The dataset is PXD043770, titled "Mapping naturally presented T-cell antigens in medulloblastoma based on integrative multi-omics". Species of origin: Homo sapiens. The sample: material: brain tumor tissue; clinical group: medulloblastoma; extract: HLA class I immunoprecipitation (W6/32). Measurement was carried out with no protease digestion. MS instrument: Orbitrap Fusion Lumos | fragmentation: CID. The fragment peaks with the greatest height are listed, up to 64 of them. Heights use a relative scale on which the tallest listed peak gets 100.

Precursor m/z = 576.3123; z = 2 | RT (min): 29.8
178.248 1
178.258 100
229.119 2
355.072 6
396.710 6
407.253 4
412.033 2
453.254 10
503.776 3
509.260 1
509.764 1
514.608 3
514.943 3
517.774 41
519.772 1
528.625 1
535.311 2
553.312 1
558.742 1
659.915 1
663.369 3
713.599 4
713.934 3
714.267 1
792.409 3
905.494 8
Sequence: RIHQQELEV
Reliability: 99%
Molecular formula: C49H82N16O16
Precursor error: +0.5 ppm
Explained intensity: 38%
Backbone bonds with an ion: 6 of 8
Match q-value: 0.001
Taxon: Homo sapiens
Observed mass: 1150.610 Da
Order not fixed by the main ion series: R1-H3
Annotated peaks: y2-H2O (229.119), b6^2+ (396.710), b3 (407.253), b7^2+ (453.254), b8-NH3^2+ (509.260), b8-NH3^2+ 13C (509.764), b8^2+ (517.774), b4 (535.311), b5 (663.369), b6 (792.409), b7 (905.494)